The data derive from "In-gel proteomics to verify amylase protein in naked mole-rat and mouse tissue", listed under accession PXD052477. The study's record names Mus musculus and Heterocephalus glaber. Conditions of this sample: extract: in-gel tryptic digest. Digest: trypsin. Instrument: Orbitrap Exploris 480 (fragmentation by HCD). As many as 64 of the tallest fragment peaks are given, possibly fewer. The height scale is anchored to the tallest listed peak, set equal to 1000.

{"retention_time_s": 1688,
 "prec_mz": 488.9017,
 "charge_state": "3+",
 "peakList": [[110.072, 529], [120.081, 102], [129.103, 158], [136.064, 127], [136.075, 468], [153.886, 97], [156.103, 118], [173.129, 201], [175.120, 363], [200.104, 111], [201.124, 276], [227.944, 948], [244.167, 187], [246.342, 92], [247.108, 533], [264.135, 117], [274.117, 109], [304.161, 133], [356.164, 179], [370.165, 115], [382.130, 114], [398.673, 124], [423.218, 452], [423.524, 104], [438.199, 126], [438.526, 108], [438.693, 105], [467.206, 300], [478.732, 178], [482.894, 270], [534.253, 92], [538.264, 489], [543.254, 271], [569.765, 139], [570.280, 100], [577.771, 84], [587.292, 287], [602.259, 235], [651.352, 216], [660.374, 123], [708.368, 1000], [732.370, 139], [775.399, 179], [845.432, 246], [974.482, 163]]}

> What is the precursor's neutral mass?
Take the m/z, subtract 1.00728, multiply what remains by 3, and you get 1463.683 Da.

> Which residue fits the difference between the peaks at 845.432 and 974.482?
Delta = 129.050; match: glutamate (E) (residue mass 129.043).

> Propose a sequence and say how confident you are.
{"QYAQEHGLSFER": "near certain, 99%"}

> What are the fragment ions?
110.072 [imm H] | 120.081 [imm F] | 136.075 [imm Y] | 173.129 [internal LS-CO] | 175.120 [y1] | 200.104 [internal AQ] | 201.124 [internal LS] | 264.135 [a2] | 274.117 [b2-H2O] | 304.161 [y2] | 370.165 [b6-H2O++] | 398.673 [b7-H2O++] | 423.218 [y7++] | 478.732 [y8-H2O++] | 482.894 [precursor-H2O+++] | 538.264 [y4] | 543.254 [y9-NH3++] | 587.292 [y10++] | 602.259 [b5-H2O] | 651.352 [y5] | 708.368 [y6] | 845.432 [y7] | 974.482 [y8]

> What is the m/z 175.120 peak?
m/z 175.120 is due to y1, that is, the last residue (R), charge 1+.